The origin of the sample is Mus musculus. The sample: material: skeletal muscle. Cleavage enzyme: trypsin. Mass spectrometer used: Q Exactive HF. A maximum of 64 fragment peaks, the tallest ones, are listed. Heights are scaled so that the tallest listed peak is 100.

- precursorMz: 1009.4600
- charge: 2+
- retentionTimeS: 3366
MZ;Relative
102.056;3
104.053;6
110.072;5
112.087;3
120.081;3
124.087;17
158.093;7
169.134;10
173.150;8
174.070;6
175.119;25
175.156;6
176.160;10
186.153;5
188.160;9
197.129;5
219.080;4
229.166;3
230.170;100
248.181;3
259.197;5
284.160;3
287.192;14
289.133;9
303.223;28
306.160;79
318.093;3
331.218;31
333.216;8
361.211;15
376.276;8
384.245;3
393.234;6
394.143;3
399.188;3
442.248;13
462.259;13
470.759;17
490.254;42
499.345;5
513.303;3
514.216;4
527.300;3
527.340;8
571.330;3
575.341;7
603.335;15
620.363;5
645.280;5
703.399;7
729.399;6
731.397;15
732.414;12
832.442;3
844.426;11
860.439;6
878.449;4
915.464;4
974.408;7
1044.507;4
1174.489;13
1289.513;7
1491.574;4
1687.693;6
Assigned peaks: 175.119 (y1 +R) | 306.160 (y2 +M) | 974.408 (y8) | 1174.489 (y10 +AE) | 1289.513 (y11 +D) | 1491.574 (y13 +SD) | 1687.693 (y15 +PV) | 331.218 (b1 +[+229.1629]-T) | 527.340 (b3 +PV) | 729.399 (b5 +SD) | 844.426 (b6 +D) | 915.464 (b7 +A) | 1044.507 (b8 +E) | 158.093 (y1-NH3) | 289.133 (y2-NH3) | 303.223 (a1) | 499.345 (a3) | 284.160 (internal PVS) | 318.093 (internal SDD) | 394.143 (internal MFD) | 399.188 (internal PVSD) | 514.216 (internal PVSDD) | 102.056 (immonium E) | 104.053 (immonium M) | 112.087 (immonium R-NH3) | 120.081 (immonium F) | 230.170 (whole tag)
Match: [+229.1629]-TPVSDDAESTSMFDMR, 99%
Formula: C80[13C]4H133N20[15N]O32S2
Mass error: +4.1 ppm
Explained intensity: 54%
Bonds covered: 8 of 15
Protein match: LIM and calponin homology domains-containing protein 1 (Limch1, Q3UH68)
Position in protein: 317-332
Organism: Mus musculus
Precursor neutral mass: 2016.905 Da